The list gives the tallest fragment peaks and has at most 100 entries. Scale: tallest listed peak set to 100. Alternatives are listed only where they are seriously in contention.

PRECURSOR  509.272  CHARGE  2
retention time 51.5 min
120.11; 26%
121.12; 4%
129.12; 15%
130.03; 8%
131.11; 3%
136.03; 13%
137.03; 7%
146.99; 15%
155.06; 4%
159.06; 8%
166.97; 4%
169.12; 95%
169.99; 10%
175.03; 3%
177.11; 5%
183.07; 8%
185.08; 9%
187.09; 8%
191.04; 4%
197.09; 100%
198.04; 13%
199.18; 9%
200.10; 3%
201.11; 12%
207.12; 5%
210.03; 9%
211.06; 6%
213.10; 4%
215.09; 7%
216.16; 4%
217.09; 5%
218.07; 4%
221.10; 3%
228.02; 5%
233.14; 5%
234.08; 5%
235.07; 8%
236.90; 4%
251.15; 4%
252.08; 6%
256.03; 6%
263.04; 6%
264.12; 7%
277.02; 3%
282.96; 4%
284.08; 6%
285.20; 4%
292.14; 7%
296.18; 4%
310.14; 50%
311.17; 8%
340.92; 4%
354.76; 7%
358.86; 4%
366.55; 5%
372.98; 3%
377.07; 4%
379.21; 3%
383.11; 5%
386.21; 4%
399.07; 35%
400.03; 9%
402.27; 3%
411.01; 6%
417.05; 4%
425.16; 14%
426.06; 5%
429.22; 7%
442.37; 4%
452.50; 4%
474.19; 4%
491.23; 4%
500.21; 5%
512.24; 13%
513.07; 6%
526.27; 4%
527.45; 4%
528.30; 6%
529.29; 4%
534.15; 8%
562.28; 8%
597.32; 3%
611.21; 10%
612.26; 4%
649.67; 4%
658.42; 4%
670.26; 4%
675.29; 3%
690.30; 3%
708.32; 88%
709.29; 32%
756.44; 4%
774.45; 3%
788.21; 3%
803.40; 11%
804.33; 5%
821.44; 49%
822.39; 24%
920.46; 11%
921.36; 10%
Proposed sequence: PVLPWDYK
Confidence in the match: 99%
Runners-up: none close
Modified residues: none | Calculated monoisotopic mass: 1016.5331 Da | Intensity explained: 52% | Bond coverage: 6 of 7 | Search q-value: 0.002 | Protein match: Ino eighty subunit 4 (IES4, Q08561) | Position in protein: 37-44
Peak annotations:
197.09 → b2
169.12 → a2
708.32 → y5
310.14 → y2 or b3
821.44 → y6
709.29 → y5 isotope
822.39 → y6 isotope
129.12 → y1-H2O
146.99 → y1
425.16 → y3
136.03 → immonium Y
920.46 → y7
803.40 → y6-H2O
611.21 → y4
159.06 → immonium W
426.06 → y3 isotope
612.26 → y4 isotope

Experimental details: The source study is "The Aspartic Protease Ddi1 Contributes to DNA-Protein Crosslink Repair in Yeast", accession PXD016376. Sample organism: Saccharomyces cerevisiae. Sample conditions: material: chromatin fraction. Protease: trypsin. Data were collected with HCD fragmentation on Orbitrap Fusion. Fragment m/z values are accurate only to about 0.5.